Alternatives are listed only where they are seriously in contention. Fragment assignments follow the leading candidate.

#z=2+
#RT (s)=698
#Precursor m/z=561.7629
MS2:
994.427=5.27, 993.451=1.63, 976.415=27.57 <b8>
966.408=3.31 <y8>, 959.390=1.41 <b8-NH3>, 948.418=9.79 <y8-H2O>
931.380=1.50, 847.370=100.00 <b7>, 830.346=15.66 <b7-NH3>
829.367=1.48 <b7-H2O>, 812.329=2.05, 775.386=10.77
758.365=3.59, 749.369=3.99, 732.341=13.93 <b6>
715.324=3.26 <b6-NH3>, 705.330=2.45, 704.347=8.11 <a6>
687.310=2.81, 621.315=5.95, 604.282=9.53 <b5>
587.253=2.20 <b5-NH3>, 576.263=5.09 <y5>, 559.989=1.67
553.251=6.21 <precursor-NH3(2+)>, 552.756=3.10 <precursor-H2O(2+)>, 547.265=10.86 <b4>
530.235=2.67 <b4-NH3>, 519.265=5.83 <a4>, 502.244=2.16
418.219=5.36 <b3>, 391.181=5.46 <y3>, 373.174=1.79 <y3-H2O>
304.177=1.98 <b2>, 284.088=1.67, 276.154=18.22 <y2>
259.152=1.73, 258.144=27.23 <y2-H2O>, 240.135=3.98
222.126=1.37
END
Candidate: RFNEGQDEK (0.99)
Modified residues: none | Theoretical neutral mass: 1121.5102 Da | Precursor mass error: +1.0 ppm | Intensity explained: 85% | Measured neutral mass: 1121.511 Da

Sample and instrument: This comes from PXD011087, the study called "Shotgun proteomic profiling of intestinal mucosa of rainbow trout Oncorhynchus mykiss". Sample source (organism): Oncorhynchus mykiss. Recorded for this sample: material: posterior intestinal mucosa; treatment: Yersinia ruckeri biotype 2 (A7959-11) bath exposure; time: 3 days post exposure; extract: FASP tryptic digest. The peptides result from digestion with trypsin. Note that the instrument was TripleTOF 5600.